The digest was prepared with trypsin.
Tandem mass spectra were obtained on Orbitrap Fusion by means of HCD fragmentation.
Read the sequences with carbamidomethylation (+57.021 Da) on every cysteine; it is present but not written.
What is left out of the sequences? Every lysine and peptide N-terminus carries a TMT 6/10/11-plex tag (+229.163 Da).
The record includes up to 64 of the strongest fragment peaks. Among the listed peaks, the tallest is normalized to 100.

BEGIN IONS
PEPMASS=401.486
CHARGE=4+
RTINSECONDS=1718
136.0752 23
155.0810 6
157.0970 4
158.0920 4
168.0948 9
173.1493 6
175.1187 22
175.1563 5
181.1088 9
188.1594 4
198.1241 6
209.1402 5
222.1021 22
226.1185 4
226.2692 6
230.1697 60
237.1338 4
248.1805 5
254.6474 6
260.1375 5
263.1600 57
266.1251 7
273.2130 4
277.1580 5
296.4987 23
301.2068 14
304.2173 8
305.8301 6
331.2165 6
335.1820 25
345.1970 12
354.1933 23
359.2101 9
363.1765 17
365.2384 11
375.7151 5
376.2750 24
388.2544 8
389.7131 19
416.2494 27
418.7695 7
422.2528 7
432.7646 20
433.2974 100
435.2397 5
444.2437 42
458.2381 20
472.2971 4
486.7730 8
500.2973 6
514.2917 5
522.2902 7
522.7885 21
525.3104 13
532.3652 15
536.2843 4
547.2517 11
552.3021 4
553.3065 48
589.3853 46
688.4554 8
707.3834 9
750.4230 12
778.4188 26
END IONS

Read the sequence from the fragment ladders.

Taking the precursor at m/z 401.486 with its charge of 4+, we get a neutral mass of 1601.915 Da.

Series: y; read from: C-terminus; start: water plus a proton (19.018):
y1 376.2750: +357.2572 = K(+229.16)
y2 433.2974: +57.0224 = G
y3 532.3652: +99.0678 = V
y4 589.3853: +57.0201 = G
y5 688.4554: +99.0701 = V
Last y ion to MH+: 914.47 = a gap, left open

b fragments, read from the N-terminus, starting with one proton (1.007):
b1 416.2494: +415.2421 = W with the terminal +229.16
b2 553.3065: +137.0571 = H
b4 707.3834: +154.0769 = perhaps G + P (order unknown)
b5 778.4188: +71.0354 = A

Given the precursor mass, the b ion at 778.4188 and the y ion at 688.4554 break bonds that are 137.06 apart: H

What the steps support is WH<gap 154.0769>AHVGVGK; they leave the rest open.

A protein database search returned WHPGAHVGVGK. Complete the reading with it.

154.0769 Da is PG, whose residues add up to 154.074.
The peptide's calculated mass is 1601.920 Da.

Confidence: near certain, 99%
Identified fragments:
  433.2974 y2
  230.1697 cleaved tag
  553.3065 b2
  589.3853 y4
  416.2494 b1
  778.4188 b5
  376.2750 y1
  354.1933 b4^2+
  458.2381 b6^2+
  389.7131 b5^2+
  363.1765 HPGA internal
  532.3652 y3
  525.3104 a2
  750.4230 a5
  707.3834 b4
  688.4554 y5
  388.2544 a1
  266.1251 GAH internal
  305.8301 b6^3+
  155.0810 PG internal
  209.1402 HV-CO internal
  277.1580 b2^2+
  536.2843 b8^2+
  226.1185 PGA internal
  157.0970 VG internal
  237.1338 HV internal